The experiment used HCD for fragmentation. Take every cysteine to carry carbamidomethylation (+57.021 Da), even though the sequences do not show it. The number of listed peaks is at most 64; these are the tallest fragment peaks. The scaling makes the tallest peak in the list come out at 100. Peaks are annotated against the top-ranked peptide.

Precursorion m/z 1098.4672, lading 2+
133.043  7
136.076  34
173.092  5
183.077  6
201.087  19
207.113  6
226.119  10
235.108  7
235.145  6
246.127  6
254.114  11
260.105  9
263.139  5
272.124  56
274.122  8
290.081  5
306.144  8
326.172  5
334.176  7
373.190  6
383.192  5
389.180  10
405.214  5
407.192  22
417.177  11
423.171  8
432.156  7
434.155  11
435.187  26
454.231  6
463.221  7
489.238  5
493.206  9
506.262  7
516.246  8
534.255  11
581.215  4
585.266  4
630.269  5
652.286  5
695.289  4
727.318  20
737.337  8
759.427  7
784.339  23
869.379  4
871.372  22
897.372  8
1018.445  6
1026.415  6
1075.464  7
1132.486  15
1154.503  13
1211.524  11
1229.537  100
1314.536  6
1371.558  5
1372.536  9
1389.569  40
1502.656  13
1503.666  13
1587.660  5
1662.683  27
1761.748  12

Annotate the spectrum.
133.04 (imm(C(cam))), 136.08 (imm(Y)), 173.09 (a2), 183.08 (b2-H2O), 201.09 (b2), 207.11 (internal AY-CO), 235.11 (internal AY), 235.15 (internal YV-CO), 246.13 (internal CL-CO), 254.11 (b3-H2O), 260.11 (internal VC), 263.14 (internal YV), 272.12 (b3), 274.12 (internal CL), 290.08 (internal CE), 306.14 (internal AAY), 334.18 (internal AYV), 373.19 (internal VCL), 389.18 (internal FSGP), 405.21 (internal AAYV), 407.19 (a4), 417.18 (b4-H2O), 423.17 (internal YVC), 434.16 (internal CLC), 435.19 (b4), 493.21 (y4), 506.26 (a5), 516.25 (b5-H2O), 534.26 (b5), 630.27 (y5), 652.29 (internal PHCEK), 695.29 (y13(2+)), 727.32 (y6), 784.34 (y7), 871.37 (y8), 1018.45 (y9), 1075.46 (y10), 1132.49 (y11), 1211.52 (y12-H2O), 1229.54 (y12), 1371.56 (y13-H2O), 1372.54 (y13-NH3), 1389.57 (y13), 1502.66 (y14), 1503.67 (y14 isotope), 1662.68 (y15), 1761.75 (y16)

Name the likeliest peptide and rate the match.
{"EAAYVCLCPGGFSGPHCEKG": "99%"}